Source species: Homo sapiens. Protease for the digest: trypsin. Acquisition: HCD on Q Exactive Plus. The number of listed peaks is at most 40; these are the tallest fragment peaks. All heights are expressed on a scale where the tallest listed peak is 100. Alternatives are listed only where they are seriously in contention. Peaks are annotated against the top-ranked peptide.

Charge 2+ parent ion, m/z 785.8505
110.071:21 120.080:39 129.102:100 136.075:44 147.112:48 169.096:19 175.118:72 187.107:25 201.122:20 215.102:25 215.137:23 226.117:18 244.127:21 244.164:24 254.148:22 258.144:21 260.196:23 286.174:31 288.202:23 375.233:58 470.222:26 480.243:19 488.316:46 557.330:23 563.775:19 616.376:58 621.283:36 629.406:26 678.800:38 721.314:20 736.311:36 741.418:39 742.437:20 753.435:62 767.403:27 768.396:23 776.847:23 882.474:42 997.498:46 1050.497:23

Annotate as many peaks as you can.
175.118: y1 +R, 288.202: y2 +L, 375.233: y3 +S, 488.316: y4 +L, 616.376: y5 +Q, 753.435: y6 +H, 882.474: y7 +E, 997.498: y8 +N[+0.9840], 563.775: y9^2 +E, 621.283: y10^2 +D, 678.800: y11^2 +N[+0.9840], 736.311: y12^2 +D, 215.102: b2 +VD, 187.107: a2, 776.847: prec-H2O^2, 201.122: int(LS), 110.071: H immonium

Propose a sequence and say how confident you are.
* VDN[+0.9840]DEN[+0.9840]EHQLSLR, probability 0.99